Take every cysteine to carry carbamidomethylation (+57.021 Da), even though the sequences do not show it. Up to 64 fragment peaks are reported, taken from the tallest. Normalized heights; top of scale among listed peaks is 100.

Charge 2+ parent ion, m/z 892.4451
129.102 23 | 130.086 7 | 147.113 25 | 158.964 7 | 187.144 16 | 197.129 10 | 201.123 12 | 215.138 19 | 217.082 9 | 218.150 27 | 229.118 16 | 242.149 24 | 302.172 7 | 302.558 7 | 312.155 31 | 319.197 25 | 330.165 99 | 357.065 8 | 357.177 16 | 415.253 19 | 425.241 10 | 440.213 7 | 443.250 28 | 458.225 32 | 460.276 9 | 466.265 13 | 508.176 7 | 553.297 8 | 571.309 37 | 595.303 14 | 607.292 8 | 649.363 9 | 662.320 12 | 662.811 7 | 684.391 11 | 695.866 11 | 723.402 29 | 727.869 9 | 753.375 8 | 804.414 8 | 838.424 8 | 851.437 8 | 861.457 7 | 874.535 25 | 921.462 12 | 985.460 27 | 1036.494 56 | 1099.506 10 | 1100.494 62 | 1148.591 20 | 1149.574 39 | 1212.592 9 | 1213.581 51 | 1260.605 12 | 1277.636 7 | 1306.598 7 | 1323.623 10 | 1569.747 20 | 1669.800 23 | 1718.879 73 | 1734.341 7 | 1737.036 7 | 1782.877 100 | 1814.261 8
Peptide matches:
* ITDLQLN(deam)M(ox)DKEFTAK (almost certain, 99%)
Modified residues: deamidation on N7 and oxidation on M8; Elemental formula: C77H126N18O28S; Monoisotopic mass: 1782.8710 Da; Explained intensity: 70%; Backbone bonds with an ion: 13 of 14; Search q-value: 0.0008; Neutral mass: 1782.876 Da
Identified fragments:
129.102 23 "y1-H2O+" | 130.086 7 "y1-NH3+" | 147.113 25 "y1+" | 158.964 7 "?" | 187.144 16 "a2+" | 197.129 10 "b2-H2O+" | 201.123 12 "y2-NH3+" | 215.138 19 "b2+" | 217.082 9 "int. TD" | 218.150 27 "y2+" | 229.118 16 "int. DL" | 242.149 24 "int. LQ" | 302.172 7 "a3+" | 302.558 7 "?" | 312.155 31 "b3-H2O+" | 319.197 25 "y3+" | 330.165 99 "b3+" | 357.065 8 "?" | 357.177 16 "int. DLQ" | 415.253 19 "a4+" | 425.241 10 "b4-H2O+" | 440.213 7 "?" | 443.250 28 "b4+" | 458.225 32 "int. TDLQ" | 460.276 9 "?" | 466.265 13 "y4+" | 508.176 7 "?" | 553.297 8 "b5-H2O+" | 571.309 37 "b5+" | 595.303 14 "y5+" | 607.292 8 "y10++" | 649.363 9 "?" | 662.320 12 "y11-H2O++" | 662.811 7 "y11-NH3++" | 684.391 11 "b6+" | 695.866 11 "y12-CH4SO++" | 723.402 29 "y6+" | 727.869 9 "y12++" | 753.375 8 "?" | 804.414 8 "?" | 838.424 8 "y7+" | 851.437 8 "?" | 861.457 7 "?" | 874.535 25 "?" | 921.462 12 "y8-CH4SO+" | 985.460 27 "y8+" | 1036.494 56 "y9-CH4SO+" | 1099.506 10 "?" | 1100.494 62 "y9+" | 1148.591 20 "?" | 1149.574 39 "y10-CH4SO+" | 1212.592 9 "?" | 1213.581 51 "y10+" | 1260.605 12 "?" | 1277.636 7 "y11-CH4SO+" | 1306.598 7 "?" | 1323.623 10 "y11-H2O+" | 1569.747 20 "y13+" | 1669.800 23 "?" | 1718.879 73 "?" | 1734.341 7 "?" | 1737.036 7 "?" | 1782.877 100 "?" | 1814.261 8 "?"

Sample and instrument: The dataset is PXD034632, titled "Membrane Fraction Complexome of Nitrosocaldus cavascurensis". This one is from Candidatus Nitrosocaldus cavascurensis. Sample details: material: cell membrane fraction; medium: freshwater medium with 1 mM ammonium chloride and 1 mM pyruvate; setting: bioreactor batch culture at 68 °C, pH 7.0; extract: n-dodecyl-beta-D-maltoside solubilized membrane proteins, blue-native PAGE gel bands. Proteolysis: trypsin. What were the spectra measured on? Q Exactive HF. Fragments with a clear isotope pattern were recalculated as singly charged ions.